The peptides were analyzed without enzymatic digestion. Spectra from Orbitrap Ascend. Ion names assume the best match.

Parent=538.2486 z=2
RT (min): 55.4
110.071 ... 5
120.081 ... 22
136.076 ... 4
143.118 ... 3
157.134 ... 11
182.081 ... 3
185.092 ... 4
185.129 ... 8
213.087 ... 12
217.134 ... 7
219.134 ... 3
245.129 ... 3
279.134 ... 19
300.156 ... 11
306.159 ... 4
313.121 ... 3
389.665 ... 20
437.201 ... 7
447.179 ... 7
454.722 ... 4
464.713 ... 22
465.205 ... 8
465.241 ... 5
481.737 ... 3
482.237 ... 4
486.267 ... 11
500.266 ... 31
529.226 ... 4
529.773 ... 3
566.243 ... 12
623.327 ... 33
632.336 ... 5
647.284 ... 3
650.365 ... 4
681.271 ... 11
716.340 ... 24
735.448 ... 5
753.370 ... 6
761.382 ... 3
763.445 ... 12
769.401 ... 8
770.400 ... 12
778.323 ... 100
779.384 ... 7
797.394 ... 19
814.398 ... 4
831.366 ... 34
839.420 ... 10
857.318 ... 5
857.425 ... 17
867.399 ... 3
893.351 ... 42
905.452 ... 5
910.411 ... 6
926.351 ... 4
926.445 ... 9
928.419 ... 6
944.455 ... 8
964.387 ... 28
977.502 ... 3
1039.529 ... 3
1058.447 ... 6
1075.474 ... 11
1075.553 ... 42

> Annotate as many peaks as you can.
831.37 y7, 500.27 y4, 716.34 y6, 120.08 imm. F, 464.71 y8^2, 926.45 b8, 217.13 a2, 928.42 y8, 910.41 y8-H2O, 306.16 y2, 245.13 b2

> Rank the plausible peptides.
FPDSEPPRM (prob. 0.99)
Likely co-fragmented peptide: IADPDEMRM [z=2] - 185.13 b2, 300.16 b3, 437.20 y3, 566.24 y4, 681.27 y5, 778.32 y6, 893.35 y7, 964.39 y8